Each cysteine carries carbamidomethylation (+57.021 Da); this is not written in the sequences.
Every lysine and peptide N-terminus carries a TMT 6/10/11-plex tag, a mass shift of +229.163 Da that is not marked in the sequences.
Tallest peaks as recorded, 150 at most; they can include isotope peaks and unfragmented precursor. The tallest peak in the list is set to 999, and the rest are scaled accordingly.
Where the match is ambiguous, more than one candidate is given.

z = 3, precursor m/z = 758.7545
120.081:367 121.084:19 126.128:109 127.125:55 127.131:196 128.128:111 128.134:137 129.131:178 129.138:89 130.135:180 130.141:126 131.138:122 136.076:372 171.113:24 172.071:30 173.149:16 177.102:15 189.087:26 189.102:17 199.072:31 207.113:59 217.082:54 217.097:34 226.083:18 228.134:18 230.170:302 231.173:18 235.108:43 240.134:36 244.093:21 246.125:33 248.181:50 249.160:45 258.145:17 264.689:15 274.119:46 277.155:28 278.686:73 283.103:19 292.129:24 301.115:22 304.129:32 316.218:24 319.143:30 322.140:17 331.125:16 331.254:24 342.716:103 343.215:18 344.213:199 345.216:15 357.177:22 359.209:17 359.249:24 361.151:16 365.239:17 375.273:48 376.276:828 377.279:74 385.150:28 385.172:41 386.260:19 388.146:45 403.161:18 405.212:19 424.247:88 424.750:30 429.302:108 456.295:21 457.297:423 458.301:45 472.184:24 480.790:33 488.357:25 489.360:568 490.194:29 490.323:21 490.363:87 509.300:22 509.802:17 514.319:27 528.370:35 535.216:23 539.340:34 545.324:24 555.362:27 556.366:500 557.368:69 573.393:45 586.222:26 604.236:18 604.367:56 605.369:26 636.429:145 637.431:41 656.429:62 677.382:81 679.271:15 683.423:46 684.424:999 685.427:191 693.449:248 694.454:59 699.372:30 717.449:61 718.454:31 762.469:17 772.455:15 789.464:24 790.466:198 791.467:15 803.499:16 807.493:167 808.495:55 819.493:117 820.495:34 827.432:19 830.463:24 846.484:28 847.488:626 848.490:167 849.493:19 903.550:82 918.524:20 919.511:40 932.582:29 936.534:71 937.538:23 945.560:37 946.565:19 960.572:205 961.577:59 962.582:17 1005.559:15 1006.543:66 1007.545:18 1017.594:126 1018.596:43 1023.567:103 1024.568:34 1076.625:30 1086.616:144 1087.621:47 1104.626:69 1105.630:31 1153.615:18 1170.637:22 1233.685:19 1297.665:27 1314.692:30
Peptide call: NIVQYLGSFSENGFIK
Match probability: 99%
Alternative assignments: n/a
Modified residues: only the fixed ones
Molecular formula: C100[13C]8H166N22[15N]2O29
Monoisotopic mass: 2273.2462 Da
Matched intensity: 86%
Backbone bonds with an ion: 15 of 15
Neutral mass: 2273.242 Da
Stretches of unproven order: none
Explained peaks:
120.081: Imm-F
121.084: Imm-F 13C
126.128: reporter
127.125: reporter
127.131: reporter
128.128: reporter
128.134: reporter
129.131: reporter
129.138: reporter
130.135: reporter
130.141: reporter
131.138: reporter
136.076: Imm-Y
171.113: internal LG
172.071: internal NG
189.087: internal SE-CO
199.072: internal SE-H2O
207.113: internal SF-CO
217.082: internal SE
217.097: internal SF-H2O
226.083: internal EN-H2O
228.134: internal VQ
230.170: tag ion
231.173: tag ion 13C
235.108: internal SF
240.134: internal LGS-H2O
244.093: internal EN
249.160: internal YL-CO
258.145: internal LGS
277.155: internal YL
283.103: internal ENG-H2O
292.129: internal QY
301.115: internal ENG
304.129: internal SFS-H2O
316.218: a1
319.143: internal NGF
322.140: internal SFS
331.125: internal SEN
344.213: b1
345.216: b1 13C
359.249: y1-NH3
376.276: y1
377.279: y1 13C
388.146: internal SENG
405.212: internal QYL
429.302: a2
457.297: b2
458.301: b2 13C
489.360: y2
490.363: y2 13C
528.370: a3
539.340: b3-NH3
556.366: b3
557.368: b3 13C
636.429: y3
637.431: y3 13C
656.429: a4
684.424: b4
685.427: b4 13C
693.449: y4
694.454: y4 13C
790.466: y5-NH3
791.467: y5-NH3 13C
807.493: y5
808.495: y5 13C
819.493: a5
820.495: a5 13C
830.463: b5-NH3
847.488: b5
848.490: b5 13C
849.493: b5 13C2
918.524: y6-H2O
919.511: y6-NH3
932.582: a6
936.534: y6
937.538: y6 13C
960.572: b6
961.577: b6 13C
962.582: b6 13C2
1005.559: y7-H2O
1006.543: y7-NH3
1007.545: y7-NH3 13C
1017.594: b7
1018.596: b7 13C
1023.567: y7
1024.568: y7 13C
1076.625: a8
1086.616: b8-H2O
1087.621: b8-H2O 13C
1104.626: b8
1105.630: b8 13C
1153.615: y8-NH3
1170.637: y8
1233.685: b9-H2O
1297.665: y10-NH3
1314.692: y10

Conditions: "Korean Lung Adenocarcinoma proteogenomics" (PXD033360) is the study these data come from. Species: Homo sapiens. Recorded for this sample: material: lung tissue; clinical group: never-smoker lung adenocarcinoma without EGFR or ALK alteration; extract: tryptic peptides, high-pH reversed-phase fraction, global proteome; fraction: 2. Digestion of the proteins employed trypsin. Precursors were fragmented using HCD; instrument: Q Exactive.